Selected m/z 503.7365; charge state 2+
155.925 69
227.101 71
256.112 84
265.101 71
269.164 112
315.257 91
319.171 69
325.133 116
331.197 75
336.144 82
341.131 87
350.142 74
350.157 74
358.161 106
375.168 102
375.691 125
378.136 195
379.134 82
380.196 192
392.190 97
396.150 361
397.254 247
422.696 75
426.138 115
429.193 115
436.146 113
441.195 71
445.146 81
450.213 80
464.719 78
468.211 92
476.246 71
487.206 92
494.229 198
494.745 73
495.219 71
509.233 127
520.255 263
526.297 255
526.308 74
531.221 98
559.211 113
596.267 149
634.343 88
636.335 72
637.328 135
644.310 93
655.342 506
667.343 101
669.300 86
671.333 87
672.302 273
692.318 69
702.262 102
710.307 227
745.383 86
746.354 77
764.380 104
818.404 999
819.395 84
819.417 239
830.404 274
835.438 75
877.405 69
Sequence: [+57.0215]-MYEEHLK
Posterior probability: 0.80
Other contenders: M[+57.0215]YEEHLK - 0.10
Positional isomers that this scan does not fully resolve.
Ions assigned for the leading candidate:
397.254: y3
526.297: y4
655.342: y5
818.404: y6
637.328: y5-H2O
319.171: y5-H2O^2
495.219: precursor-NH3^2
396.150: int EEH
509.233: int EEHL
559.211: int YEEH

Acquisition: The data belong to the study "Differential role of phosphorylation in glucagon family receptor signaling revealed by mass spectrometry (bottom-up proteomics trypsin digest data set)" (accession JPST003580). Species sampled: Homo sapiens. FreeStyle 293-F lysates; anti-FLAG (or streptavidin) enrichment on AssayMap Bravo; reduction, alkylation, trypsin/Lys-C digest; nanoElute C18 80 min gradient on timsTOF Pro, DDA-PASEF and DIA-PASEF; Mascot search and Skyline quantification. Experimental condition: strain: FreeStyle 293-F; material: cells; treatment: glucagon (1-29); dose: 1 µM; time: 10 min. Proteolytic enzyme: trypsin.